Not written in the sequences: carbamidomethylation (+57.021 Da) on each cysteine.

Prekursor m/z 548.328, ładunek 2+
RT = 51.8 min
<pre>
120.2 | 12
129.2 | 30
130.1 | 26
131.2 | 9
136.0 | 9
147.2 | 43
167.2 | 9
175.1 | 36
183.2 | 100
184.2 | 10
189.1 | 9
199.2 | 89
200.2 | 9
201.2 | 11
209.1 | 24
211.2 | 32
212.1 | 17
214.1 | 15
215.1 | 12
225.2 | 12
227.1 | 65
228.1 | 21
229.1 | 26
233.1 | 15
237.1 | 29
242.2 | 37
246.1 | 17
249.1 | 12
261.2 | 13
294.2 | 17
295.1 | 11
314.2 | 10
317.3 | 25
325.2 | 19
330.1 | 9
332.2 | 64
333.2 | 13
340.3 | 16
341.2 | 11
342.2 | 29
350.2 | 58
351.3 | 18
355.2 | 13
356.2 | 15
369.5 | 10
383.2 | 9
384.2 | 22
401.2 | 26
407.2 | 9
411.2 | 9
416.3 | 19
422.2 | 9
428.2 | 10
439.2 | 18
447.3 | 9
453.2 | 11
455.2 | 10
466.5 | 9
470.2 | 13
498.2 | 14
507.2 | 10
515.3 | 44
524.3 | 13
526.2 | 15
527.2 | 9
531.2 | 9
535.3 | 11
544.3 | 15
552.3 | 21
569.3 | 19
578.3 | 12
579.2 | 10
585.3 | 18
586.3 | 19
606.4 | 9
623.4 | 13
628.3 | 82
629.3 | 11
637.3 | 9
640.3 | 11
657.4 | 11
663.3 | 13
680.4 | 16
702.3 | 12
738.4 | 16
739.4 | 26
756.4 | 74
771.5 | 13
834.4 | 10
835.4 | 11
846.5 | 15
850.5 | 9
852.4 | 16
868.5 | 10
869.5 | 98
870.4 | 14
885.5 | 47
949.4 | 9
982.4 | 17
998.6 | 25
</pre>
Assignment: PLNNLQVAVK
Confidence: 99%
Chemical formula: C49H86N14O14 | Bond coverage: 9 of 9 | Observed mass: 1094.641 Da | Stretches of unproven order: none
Assigned peaks: y1 = 147.2 | a2 = 183.2 | b2 = 211.2 | y2 = 246.1 | y3 = 317.3 | b3 = 325.2 | a4 = 411.2 | y4 = 416.3 | b4-NH3 = 422.2 | b4 = 439.2 | b5-NH3 = 535.3 | y5 = 544.3 | b5 = 552.3 | y6 = 657.4 | b6-NH3 = 663.3 | b6 = 680.4 | y7 = 771.5 | b8 = 850.5 | y8-NH3 = 868.5 | y8 = 885.5 | y9 = 998.6

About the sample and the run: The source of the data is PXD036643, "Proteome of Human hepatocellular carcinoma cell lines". Sampled organism(s): Homo sapiens. Protein digestion was performed with trypsin. The spectra come from Q Exactive HF, and fragmentation was by HCD. Fragment masses are of low resolution, good to about 0.5 m/z.